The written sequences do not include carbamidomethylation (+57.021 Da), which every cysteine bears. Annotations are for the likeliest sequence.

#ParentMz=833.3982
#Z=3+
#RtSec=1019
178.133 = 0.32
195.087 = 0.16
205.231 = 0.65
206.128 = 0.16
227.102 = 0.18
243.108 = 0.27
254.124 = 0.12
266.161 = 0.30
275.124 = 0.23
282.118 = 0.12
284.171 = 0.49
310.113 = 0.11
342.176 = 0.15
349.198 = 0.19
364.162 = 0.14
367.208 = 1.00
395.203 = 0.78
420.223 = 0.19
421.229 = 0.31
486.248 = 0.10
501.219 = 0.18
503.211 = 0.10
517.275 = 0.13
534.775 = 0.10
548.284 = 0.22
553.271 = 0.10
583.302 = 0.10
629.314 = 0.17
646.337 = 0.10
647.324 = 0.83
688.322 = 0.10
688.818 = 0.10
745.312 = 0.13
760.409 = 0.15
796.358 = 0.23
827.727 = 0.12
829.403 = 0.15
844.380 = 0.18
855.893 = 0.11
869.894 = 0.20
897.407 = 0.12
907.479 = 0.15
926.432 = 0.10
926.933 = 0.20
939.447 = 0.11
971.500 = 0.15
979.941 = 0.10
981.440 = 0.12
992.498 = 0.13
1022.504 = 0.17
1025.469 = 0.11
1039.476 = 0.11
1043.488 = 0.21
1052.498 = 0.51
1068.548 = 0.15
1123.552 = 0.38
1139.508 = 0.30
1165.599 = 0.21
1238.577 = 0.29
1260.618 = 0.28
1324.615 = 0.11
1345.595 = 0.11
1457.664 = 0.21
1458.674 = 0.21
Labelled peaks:
y2 +HK: 284.171
y3 +H: 421.229
y5 +PQ(+0.98): 647.324
y6 +I: 760.409
y7 +F: 907.479
y8 +D: 1022.504
y9 +T: 1123.552
y10 +H: 1260.618
y16++: 939.447
y18++ +PE: 1052.498
b4: 395.203
b8: 897.407
b10 +AG: 1025.469
b11 +N: 1139.508
b12 +V: 1238.577
b13++ +H: 688.322
b15++ +TD: 796.358
b16++ +F: 869.894
b17++ +I: 926.432
b19++ +PQ(+0.98): 1039.476
y2-H2O: 266.161
y9-H2O++: 553.271
y18-H2O++: 1043.488
b14-H2O: 1458.674
a4: 367.208
p-NH3+++: 827.727
int GH: 195.087
int PE: 227.102
int AGN: 243.108
int HH: 275.124
int SGH: 282.118
int AGNV: 342.176
int HPE: 364.162
int PQ(+0.98)HH: 501.219
int PEFE: 503.211
b13++ iso1: 688.818
b17++ iso1: 926.933
Possible peptides:
  LSGHPEFEAGNVHTDFIPQ(+0.98)HHK, probability 98%
PTMs: deamidation on Q19
Calculated mass: 2497.1775 Da
Precursor error: -1.9 ppm
Backbone bonds with an ion: 13 of 21
Protein: Methylcrotonoyl-CoA carboxylase subunit alpha, mitochondrial (Mccc1, Q99MR8)
Protein positions: 469-490

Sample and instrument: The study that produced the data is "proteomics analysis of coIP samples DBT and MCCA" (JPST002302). The biological material was derived from Mus musculus. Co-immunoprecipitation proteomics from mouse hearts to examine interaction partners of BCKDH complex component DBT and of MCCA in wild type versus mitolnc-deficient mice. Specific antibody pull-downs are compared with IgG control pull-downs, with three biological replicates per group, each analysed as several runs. Recorded for this sample: treatment: anti-MCCA antibody pull-down. Protease for the digest: trypsin. Fragmentation: HCD; instrument: Q Exactive.